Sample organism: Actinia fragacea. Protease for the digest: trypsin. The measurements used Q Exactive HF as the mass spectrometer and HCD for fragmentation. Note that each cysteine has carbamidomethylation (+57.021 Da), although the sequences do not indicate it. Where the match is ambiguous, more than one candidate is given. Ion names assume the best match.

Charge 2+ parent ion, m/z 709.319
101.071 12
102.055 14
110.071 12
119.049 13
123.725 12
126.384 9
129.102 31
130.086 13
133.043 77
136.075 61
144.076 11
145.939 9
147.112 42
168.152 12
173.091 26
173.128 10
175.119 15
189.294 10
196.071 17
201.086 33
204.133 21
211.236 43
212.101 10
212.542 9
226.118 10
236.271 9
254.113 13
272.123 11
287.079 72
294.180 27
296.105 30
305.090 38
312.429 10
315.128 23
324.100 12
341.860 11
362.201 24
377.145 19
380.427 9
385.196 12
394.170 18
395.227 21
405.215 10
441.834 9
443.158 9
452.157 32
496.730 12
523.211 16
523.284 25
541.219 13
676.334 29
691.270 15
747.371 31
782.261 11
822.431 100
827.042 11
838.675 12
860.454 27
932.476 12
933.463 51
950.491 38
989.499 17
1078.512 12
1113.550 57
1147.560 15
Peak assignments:
822.431: y7
133.043: Imm-C(cam)
287.079: b3-H2O
136.075: Imm-Y
1113.550: y9
933.463: y8-NH3
147.112: y1
305.090: b3
950.491: y8
452.157: internal CYQ
129.102: y1-H2O
294.180: y2
523.284: y4
315.128: internal GEQ
395.227: y3
102.055: Imm-E
130.086: y1-NH3
101.071: Imm-Q
932.476: y8-H2O
Suggested sequence: GSCYQIGEQTFK, probability 0.99
Modified residues: only the fixed ones
Formula: C61H92N16O21S
Bond coverage: 7 of 11
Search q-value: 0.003
From protein: Adapter molecule crk-like (LOC116308625, A0A6P8J5I7)
Order not shown by the fragments: G1-C3, I6-E8
Likely co-fragmented peptide: EAAGTELAWQSAGK/2 at m/z 709.85, with b2 201.086, y2 204.133, b3 272.123, y4 362.201, y6 676.334, y7 747.371, y8 860.454, y9 989.499